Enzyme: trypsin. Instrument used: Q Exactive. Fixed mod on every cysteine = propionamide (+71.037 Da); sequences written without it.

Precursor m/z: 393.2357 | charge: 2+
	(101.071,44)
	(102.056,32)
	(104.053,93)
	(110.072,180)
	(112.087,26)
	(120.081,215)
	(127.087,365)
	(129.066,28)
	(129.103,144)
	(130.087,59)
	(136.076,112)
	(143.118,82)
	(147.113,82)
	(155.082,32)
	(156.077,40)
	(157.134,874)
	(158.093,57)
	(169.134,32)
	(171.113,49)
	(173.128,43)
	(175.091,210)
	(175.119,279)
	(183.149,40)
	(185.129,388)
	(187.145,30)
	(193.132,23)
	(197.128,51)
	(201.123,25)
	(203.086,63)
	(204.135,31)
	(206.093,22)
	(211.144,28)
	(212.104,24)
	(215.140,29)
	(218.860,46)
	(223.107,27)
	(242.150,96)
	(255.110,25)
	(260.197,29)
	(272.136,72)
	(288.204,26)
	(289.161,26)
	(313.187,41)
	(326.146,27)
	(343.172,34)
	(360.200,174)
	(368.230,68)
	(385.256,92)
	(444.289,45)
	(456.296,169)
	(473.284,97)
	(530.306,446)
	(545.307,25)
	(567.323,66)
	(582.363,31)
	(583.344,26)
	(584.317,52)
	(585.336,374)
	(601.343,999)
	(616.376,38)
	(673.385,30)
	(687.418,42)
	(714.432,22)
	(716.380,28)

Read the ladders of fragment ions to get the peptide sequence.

At charge 2+, a precursor m/z of 393.2357 gives a neutral mass of 784.457 Da.

y series from the C-terminal end, starting value H2O + H+ (19.018):
y1 175.119: +156.101 = R
y2 289.161: +114.042 = N
y3 360.200: +71.039 = A
y4 473.284: +113.084 = L/I
y5 530.306: +57.022 = G
y6 601.343: +71.037 = A
y7 714.432: +113.089 = L/I
Going from the last y ion to the whole peptide (MH+): 71.03 = A

b series, read from the N-terminus, starting from a proton (1.007):
b2 185.129: +184.122 = a gap consistent with A + L/I
b? 313.187: +128.058 = a gap consistent with Q, or A + G

For the matched peptide, ALAGLANR, the calculated mass is 784.456 Da. Caveat: nothing in these steps tells L from I.

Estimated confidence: firm
Assigned peaks:
y1: 175.12
y2: 289.16
y3: 360.20
y4: 473.28
y5: 530.31
y6: 601.34
y7: 714.43
b2: 185.13
b4: 313.19
y1-NH3: 158.09
y2-NH3: 272.14
y3-NH3: 343.17
y6-NH3: 584.32
a2: 157.13
internal AG-CO: 101.07
internal AG: 129.07
internal GL-CO: 143.12
internal GL: 171.11
internal LAG: 242.15
immonium R-NH3: 112.09
Looks chimeric with: AMEAPLR, charge 2, m/z 394.21; its peaks: b2 203.09, y2 288.20, y3 385.26, y4 456.30, y5 585.34, y6 716.38